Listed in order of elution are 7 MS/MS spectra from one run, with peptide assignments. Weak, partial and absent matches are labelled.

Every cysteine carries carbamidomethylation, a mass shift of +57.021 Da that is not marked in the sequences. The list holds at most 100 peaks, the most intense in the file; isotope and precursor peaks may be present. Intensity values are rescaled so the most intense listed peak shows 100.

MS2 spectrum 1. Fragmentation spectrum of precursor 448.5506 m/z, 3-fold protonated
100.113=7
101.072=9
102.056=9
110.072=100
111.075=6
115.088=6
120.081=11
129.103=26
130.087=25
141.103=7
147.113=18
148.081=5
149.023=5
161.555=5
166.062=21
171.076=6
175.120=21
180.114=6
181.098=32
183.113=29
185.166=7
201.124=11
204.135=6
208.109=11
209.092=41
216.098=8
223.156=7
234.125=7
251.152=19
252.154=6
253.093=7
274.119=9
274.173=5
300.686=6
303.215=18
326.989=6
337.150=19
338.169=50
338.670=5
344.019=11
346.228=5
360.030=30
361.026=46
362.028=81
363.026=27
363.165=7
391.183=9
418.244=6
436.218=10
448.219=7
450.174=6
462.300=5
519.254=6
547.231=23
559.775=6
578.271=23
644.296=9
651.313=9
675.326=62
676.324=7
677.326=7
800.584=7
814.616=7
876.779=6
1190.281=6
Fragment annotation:
- y5, 675.33
- y5^2, 338.17
- b2-NH3, 209.09
- y1-H2O, 129.10
- y1-NH3, 130.09
- y4, 578.27
- b3-H2O, 337.15
- y2, 303.22
- y1, 147.11
- b2-H2O, 208.11
- b4-H2O, 436.22
- a1, 101.07
- b6-H2O, 651.31
- immonium E, 102.06
- y5 isotope, 676.32
- y3, 418.24
- y9^2, 559.78
- y5^2 isotope, 338.67
Likeliest peptide: QPEVTNPCDRK 98%
Precursor neutral mass: 1342.630 Da
Residues the ladder does not order: Q1-P2, E3-N6

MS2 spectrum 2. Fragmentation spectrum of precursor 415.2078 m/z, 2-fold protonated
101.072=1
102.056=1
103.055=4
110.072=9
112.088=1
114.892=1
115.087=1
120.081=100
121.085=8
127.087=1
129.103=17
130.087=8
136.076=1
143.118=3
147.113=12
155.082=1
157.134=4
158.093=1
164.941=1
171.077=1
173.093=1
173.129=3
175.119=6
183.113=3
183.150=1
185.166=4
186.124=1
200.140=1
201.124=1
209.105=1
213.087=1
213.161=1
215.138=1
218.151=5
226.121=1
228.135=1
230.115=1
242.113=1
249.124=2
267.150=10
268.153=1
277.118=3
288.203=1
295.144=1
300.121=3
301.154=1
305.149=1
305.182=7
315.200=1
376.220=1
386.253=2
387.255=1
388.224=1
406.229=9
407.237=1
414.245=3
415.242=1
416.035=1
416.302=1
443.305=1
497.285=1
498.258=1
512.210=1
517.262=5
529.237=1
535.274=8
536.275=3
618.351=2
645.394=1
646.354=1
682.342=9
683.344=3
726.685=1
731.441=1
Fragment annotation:
- immonium F, 120.08
- y1-H2O, 129.10
- y1, 147.11
- a2, 267.15
- y6, 682.34
- y4, 406.23
- y5, 535.27
- y1-NH3, 130.09
- immonium F isotope, 121.09
- y3, 305.18
- y5-H2O, 517.26
- y2, 218.15
- int(FE), 277.12
- y6 isotope, 683.34
- y5 isotope, 536.28
- int(FE-CO), 249.12
- y2-H2O, 200.14
- y2-NH3, 201.12
- b2, 295.14
- y4-H2O, 388.22
- a2 isotope, 268.15
- immonium E, 102.06
Likeliest peptide: FFETSAK 98%
Precursor neutral mass: 828.401 Da
Residues the ladder does not order: none

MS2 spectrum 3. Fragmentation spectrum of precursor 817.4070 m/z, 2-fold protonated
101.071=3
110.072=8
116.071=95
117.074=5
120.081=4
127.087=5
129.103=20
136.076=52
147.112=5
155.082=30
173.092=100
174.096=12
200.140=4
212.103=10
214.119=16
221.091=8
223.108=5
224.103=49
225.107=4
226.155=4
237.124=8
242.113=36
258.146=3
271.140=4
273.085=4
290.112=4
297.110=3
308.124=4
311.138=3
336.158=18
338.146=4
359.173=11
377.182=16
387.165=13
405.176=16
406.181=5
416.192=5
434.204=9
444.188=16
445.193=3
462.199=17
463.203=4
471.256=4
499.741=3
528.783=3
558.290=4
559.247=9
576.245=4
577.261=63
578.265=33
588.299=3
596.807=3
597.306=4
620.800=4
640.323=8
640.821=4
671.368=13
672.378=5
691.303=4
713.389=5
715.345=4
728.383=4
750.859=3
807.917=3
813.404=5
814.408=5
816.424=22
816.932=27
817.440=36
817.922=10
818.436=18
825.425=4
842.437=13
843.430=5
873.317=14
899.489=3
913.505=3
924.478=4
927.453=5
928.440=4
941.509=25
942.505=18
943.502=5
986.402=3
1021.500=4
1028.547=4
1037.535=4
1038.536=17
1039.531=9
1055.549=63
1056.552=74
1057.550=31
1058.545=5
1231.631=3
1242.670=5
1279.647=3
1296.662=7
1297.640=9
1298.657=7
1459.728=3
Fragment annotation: nothing assigned
Likeliest peptide: unidentified
Precursor neutral mass: 1632.799 Da

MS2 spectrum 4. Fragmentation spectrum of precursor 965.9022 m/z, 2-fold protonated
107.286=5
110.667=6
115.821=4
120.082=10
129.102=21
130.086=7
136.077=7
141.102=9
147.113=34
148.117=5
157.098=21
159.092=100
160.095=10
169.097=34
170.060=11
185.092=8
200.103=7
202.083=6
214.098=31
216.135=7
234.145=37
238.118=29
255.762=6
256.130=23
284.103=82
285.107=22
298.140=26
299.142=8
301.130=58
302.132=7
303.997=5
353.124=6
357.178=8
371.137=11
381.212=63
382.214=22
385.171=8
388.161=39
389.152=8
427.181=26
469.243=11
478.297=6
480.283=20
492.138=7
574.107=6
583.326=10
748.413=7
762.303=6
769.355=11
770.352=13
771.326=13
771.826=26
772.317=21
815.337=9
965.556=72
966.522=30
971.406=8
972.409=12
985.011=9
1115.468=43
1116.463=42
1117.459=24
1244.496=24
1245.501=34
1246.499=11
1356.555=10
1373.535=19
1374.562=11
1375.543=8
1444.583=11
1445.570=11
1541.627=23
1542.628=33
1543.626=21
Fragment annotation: nothing assigned
Likeliest peptide: unknown
Precursor neutral mass: 1929.790 Da

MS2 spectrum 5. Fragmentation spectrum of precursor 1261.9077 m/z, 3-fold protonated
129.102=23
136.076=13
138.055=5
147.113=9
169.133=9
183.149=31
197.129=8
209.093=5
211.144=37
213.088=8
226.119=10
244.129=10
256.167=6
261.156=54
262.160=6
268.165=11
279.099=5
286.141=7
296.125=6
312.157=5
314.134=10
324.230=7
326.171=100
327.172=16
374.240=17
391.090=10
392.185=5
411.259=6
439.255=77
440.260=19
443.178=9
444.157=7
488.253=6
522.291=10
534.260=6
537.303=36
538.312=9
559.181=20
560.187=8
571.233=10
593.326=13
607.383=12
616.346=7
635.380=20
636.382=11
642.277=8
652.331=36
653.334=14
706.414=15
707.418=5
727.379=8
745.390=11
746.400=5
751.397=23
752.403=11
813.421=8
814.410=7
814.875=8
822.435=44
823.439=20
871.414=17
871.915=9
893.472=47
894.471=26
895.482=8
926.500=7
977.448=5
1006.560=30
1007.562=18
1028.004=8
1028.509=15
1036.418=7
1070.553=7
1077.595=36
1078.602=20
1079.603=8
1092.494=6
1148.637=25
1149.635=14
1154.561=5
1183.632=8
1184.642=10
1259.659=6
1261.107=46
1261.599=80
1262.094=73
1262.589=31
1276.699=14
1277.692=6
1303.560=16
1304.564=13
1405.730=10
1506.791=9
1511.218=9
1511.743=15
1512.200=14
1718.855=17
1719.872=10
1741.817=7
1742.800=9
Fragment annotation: nothing assigned
Likeliest peptide: no peptide assigned
Precursor neutral mass: 3782.701 Da

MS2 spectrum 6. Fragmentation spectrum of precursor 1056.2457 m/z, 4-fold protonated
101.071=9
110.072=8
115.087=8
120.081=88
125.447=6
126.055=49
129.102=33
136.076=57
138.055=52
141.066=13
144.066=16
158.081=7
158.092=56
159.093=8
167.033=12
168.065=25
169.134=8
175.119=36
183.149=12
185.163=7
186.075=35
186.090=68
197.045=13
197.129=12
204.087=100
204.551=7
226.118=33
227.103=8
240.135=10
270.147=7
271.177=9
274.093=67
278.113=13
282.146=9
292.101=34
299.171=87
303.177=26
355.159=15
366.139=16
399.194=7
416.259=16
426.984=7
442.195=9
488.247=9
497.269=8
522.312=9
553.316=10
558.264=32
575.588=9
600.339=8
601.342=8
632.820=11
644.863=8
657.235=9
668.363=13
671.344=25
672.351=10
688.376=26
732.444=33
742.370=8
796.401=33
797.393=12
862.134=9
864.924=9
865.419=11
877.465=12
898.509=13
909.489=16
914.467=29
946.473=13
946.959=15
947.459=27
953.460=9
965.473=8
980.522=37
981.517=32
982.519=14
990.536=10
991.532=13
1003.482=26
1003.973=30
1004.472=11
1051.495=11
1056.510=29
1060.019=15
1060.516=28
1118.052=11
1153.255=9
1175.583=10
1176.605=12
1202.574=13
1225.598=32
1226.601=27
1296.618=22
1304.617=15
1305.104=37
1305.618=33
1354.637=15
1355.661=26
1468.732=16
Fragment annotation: nothing assigned
Likeliest peptide: unassigned
Precursor neutral mass: 4220.954 Da

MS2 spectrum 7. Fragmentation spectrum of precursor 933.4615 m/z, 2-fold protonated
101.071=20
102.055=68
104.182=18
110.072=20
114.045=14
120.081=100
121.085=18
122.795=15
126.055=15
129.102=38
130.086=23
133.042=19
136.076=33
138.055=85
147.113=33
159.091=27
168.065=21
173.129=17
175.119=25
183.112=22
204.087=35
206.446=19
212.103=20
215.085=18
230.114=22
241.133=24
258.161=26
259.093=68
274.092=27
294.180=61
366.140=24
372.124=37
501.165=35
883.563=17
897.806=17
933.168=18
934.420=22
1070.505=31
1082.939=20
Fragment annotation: nothing assigned
Likeliest peptide: no peptide assigned
Precursor neutral mass: 1864.908 Da

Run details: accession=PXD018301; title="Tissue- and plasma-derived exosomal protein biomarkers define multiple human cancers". Species listed for the study: Homo sapiens and Mus musculus. Proteins were subjected to digestion with trypsin. Precursors were fragmented using HCD.